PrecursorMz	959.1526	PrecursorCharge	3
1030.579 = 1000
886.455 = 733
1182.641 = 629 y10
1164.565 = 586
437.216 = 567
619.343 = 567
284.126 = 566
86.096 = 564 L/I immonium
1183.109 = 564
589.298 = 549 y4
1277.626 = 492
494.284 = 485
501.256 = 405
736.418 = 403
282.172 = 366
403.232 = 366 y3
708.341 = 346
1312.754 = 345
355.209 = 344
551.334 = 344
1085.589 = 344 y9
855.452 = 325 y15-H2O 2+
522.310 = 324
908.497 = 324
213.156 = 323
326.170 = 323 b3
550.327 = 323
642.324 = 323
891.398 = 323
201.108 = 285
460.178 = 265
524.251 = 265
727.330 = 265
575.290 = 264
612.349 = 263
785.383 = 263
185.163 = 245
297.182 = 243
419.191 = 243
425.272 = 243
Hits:
- DLPSVPPLELSVPADYPAQSPLWIDR [low, 60%]
Neutral mass: 2874.436 Da

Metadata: Organism: Homo sapiens. Sample conditions: strain: 201B7 induced pluripotent stem cell line (passage 32); material: cell lysate tryptic digest. Proteins were proteolysed with trypsin. Measurements were performed with TripleTOF 5600 as the instrument.